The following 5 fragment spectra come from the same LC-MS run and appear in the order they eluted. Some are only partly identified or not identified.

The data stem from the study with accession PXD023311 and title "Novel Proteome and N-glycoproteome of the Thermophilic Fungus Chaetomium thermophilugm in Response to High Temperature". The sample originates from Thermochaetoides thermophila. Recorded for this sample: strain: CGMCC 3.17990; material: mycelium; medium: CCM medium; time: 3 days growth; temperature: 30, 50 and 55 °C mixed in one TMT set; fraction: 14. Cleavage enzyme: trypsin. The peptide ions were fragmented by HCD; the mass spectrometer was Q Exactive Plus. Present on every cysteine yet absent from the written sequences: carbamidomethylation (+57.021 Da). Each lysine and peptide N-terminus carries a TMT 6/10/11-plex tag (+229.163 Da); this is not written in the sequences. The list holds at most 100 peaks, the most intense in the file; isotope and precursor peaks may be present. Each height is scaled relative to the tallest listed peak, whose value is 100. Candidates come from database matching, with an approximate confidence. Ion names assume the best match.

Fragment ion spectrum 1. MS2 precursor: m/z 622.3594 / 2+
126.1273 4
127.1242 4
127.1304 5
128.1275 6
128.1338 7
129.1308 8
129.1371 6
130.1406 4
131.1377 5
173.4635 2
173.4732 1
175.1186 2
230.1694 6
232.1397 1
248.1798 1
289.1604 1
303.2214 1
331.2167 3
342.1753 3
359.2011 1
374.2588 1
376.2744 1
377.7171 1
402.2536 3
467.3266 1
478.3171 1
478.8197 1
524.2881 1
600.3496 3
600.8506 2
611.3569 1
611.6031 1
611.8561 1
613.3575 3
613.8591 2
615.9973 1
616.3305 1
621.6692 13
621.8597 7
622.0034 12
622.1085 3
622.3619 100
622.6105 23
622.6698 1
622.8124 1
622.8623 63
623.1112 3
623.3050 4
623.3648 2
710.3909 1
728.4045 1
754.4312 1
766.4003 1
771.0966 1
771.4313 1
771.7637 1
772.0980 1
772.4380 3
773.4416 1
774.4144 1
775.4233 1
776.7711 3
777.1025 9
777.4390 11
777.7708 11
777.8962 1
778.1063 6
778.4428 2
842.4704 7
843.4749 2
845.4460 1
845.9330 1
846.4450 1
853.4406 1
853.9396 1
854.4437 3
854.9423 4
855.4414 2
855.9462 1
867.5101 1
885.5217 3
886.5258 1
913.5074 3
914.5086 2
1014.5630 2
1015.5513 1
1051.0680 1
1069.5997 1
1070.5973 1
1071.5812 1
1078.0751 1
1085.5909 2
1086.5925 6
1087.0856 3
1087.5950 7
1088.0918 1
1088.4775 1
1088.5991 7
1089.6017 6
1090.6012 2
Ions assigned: 126.13 tag reporter; 127.12 tag reporter; 127.13 tag reporter; 128.13 tag reporter; 128.13 tag reporter; 129.13 tag reporter; 129.14 tag reporter; 130.14 tag reporter; 131.14 tag reporter; 175.12 y1; 230.17 whole tag; 303.22 a1; 331.22 b1; 342.18 y3-NH3; 359.20 y3; 374.26 a2; 402.25 b2; 613.36 prec-H2O^2; 613.86 prec-H2O^2 13C; 622.36 prec^2; 754.43 b6-H2O; 772.44 b6; 773.44 b6 13C; 842.47 y8; 843.47 y8 13C; 867.51 b7-H2O; 885.52 b7; 886.53 b7 13C; 913.51 y9; 914.51 y9 13C; 1069.60 b9; 1070.60 b9 13C
Suggested sequence: TAPATTLPSR [medium, 80%]
Precursor neutral mass: 1242.704 Da

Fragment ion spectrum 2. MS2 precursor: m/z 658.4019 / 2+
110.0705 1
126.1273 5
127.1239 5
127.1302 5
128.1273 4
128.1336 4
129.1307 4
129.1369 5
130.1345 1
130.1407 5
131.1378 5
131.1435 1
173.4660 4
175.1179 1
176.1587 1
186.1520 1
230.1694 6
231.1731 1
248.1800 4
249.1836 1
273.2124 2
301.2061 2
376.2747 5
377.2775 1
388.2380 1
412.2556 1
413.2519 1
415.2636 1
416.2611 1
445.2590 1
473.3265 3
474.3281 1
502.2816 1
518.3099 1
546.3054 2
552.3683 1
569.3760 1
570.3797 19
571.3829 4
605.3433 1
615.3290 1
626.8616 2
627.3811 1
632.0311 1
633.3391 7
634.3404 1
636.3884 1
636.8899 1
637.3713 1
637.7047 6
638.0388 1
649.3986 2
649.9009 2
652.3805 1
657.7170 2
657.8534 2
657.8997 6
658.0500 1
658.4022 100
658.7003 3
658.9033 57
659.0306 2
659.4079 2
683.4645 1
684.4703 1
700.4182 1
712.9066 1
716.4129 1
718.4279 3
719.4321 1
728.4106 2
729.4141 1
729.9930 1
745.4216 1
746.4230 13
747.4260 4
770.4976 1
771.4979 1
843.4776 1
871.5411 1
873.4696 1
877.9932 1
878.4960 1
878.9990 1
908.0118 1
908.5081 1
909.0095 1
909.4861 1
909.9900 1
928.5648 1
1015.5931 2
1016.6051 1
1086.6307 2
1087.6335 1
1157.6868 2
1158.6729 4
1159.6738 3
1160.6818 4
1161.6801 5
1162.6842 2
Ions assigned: 126.13 tag reporter; 127.12 tag reporter; 127.13 tag reporter; 128.13 tag reporter; 128.13 tag reporter; 129.13 tag reporter; 129.14 tag reporter; 130.13 tag reporter; 130.14 tag reporter; 131.14 tag reporter; 131.14 tag reporter; 230.17 whole tag; 231.17 whole tag 13C; 273.21 a1; 301.21 b1; 376.27 y1; 377.28 y1 13C; 473.33 y2; 474.33 y2 13C; 518.31 a4; 546.31 b4; 552.37 y3-H2O; 570.38 y3; 571.38 y3 13C; 649.40 prec-H2O^2; 649.90 prec-H2O^2 13C; 658.40 prec^2; 658.90 prec^2 13C; 659.41 prec^2 13C2; 718.43 a6; 719.43 a6 13C; 728.41 b6-H2O; 729.41 b6-H2O 13C; 746.42 b6; 747.43 b6 13C; 770.50 y5; 771.50 y5 13C; 843.48 b7; 1015.59 y8; 1016.61 y8 13C
Suggested sequence: AASSVTPPK [very low, 30%] / ASASVTPPK [very low, 25%]
Two adjacent residues could be the other way round.
Precursor neutral mass: 1314.789 Da

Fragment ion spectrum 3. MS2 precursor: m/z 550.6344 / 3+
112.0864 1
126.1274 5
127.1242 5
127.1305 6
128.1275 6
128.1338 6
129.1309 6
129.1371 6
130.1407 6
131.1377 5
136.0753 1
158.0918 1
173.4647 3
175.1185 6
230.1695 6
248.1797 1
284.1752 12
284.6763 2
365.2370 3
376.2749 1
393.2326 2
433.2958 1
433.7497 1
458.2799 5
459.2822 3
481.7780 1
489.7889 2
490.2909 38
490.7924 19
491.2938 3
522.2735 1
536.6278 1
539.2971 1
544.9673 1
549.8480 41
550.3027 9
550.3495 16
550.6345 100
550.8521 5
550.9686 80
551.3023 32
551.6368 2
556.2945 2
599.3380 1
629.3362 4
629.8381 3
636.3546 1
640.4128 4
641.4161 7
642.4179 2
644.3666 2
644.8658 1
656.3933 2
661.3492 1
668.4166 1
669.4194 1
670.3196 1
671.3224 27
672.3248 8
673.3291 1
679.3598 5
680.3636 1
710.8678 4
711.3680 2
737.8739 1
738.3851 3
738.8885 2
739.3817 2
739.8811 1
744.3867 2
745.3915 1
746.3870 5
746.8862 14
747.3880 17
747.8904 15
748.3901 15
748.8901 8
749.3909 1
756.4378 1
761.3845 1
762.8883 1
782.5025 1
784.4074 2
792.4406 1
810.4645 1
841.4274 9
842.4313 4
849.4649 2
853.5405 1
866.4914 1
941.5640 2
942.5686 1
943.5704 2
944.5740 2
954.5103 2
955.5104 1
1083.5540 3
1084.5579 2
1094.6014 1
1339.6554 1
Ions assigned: none
Suggested sequence: not identified
Precursor neutral mass: 1648.881 Da

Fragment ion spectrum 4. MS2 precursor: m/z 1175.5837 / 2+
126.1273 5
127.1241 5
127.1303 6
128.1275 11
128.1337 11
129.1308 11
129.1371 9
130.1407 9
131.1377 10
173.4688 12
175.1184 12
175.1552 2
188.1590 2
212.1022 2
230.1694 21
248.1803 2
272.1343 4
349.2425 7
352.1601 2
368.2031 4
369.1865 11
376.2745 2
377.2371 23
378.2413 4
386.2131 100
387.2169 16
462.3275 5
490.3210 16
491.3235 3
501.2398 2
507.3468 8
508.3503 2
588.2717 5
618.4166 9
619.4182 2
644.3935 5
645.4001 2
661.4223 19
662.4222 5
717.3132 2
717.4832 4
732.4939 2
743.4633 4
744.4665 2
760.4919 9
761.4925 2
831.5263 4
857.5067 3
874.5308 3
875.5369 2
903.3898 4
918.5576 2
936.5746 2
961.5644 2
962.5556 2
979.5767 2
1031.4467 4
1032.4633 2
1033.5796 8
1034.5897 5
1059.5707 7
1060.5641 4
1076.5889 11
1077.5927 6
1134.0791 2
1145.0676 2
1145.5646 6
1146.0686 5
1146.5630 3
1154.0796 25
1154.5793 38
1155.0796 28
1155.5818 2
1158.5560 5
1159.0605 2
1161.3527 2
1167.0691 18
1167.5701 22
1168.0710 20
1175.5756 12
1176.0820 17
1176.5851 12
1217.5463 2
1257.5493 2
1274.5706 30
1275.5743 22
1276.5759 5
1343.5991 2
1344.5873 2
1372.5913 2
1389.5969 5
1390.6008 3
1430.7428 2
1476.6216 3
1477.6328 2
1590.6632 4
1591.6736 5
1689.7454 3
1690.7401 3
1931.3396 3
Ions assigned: none
Suggested sequence: unidentified
Precursor neutral mass: 2349.153 Da

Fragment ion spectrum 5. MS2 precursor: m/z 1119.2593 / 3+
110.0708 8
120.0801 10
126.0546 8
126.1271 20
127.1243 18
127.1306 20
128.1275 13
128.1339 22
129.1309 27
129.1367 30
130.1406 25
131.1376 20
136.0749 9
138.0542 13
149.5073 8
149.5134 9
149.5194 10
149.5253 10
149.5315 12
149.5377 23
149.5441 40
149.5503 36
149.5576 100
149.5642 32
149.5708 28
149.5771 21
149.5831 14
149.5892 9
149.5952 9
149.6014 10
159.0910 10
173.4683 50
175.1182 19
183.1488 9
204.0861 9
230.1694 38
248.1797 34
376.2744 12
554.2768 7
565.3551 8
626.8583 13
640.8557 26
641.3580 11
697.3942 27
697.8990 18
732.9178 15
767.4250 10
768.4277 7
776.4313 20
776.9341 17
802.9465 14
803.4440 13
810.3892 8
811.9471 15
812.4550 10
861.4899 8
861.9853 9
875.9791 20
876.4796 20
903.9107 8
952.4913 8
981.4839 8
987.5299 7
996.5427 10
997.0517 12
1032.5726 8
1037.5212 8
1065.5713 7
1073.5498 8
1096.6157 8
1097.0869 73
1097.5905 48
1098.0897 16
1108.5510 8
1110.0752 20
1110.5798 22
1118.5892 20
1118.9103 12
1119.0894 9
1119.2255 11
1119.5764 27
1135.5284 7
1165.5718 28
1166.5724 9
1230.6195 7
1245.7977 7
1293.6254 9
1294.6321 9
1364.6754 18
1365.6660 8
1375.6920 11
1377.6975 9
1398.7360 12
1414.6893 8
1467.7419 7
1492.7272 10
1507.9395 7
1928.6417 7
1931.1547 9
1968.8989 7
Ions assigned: 126.13 tag reporter; 127.12 tag reporter; 127.13 tag reporter; 128.13 tag reporter; 128.13 tag reporter; 129.13 tag reporter; 129.14 tag reporter; 130.14 tag reporter; 131.14 tag reporter; 136.07 imm Y; 159.09 imm W; 175.12 y1; 230.17 whole tag; 640.86 b6^2; 641.36 b6^2 13C; 697.39 b7^2; 697.90 b7^2 13C; 732.92 b8^2; 767.43 b9-H2O^2; 776.43 b9^2; 776.93 b9^2 13C; 802.95 b10-H2O^2; 803.44 b10-H2O^2 13C; 810.39 y6; 811.95 b10^2; 812.46 b10^2 13C; 875.98 b11^2; 876.48 b11^2 13C; 987.53 b13-H2O^2; 996.54 b13^2; 997.05 b13^2 13C; 1037.52 y8; 1108.55 y9; 1165.57 y10; 1166.57 y10 13C; 1293.63 y11; 1294.63 y11 13C; 1364.68 y12; 1492.73 y13
Suggested sequence: YKTENWIASAQLQAQGALNASYWQR [high, 99%]
Chemical formula: C146[13C]8H233N39[15N]2O43
Calculated mass: 3354.7515 Da
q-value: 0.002
Precursor neutral mass: 3354.756 Da